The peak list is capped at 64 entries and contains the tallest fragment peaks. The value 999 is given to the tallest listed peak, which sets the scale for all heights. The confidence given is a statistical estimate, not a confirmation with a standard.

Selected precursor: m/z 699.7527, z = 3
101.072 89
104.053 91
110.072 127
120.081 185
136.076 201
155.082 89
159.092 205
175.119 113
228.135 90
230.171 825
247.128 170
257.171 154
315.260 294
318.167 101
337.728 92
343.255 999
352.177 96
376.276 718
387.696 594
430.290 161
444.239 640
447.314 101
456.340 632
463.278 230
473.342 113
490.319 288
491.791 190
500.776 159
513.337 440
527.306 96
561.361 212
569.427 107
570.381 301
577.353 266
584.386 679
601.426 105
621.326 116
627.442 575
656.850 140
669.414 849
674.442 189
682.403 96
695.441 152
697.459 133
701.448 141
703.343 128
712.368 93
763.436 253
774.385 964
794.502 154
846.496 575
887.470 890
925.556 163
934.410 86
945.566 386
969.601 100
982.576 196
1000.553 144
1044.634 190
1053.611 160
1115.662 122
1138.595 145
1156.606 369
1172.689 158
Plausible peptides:
#1 (+229.16)-IFAIGDVVAGPMLAHK(+229.16) [confident]
Mods: a TMT 6/10/11-plex tag on the N-terminus and a TMT 6/10/11-plex tag on K16; Formula: C92[13C]8H163N21[15N]2O23S; Theoretical neutral mass: 2096.2222 Da; Protein match: Dihydrolipoyl dehydrogenase, mitochondrial (Dld, Q6P6R2); Location: 350-365; Termini: one end was not made by the enzyme; Residues the ladder does not order: G5-D6, P11-M12, L13-A14
Ion assignments:
immonium M	104.053
immonium H	110.072
immonium F	120.081
internal-VAG	228.135
cleaved tag	230.171
y2(2+)	257.171
a1	315.260
b1	343.255
y1	376.276
y6(2+)	463.278
b2	490.319
y7(2+)	491.791
y2	513.337
y8(2+)	527.306
b3	561.361
b4	674.442
y4	697.459
b6	846.496
y6	925.556
b7	945.566
y7	982.576
b8	1044.634
y8	1053.611
b9	1115.662
b10	1172.689

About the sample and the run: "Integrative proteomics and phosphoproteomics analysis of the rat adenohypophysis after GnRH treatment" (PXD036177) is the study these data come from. Taxonomy: Rattus norvegicus. The sample: material: adenohypophysis; multiplexed conditions: negative control and GnRH (gonadorelin) treated. The proteins underwent trypsin digestion. Mass spectrometer: Q Exactive HF. Fragmentation method: HCD.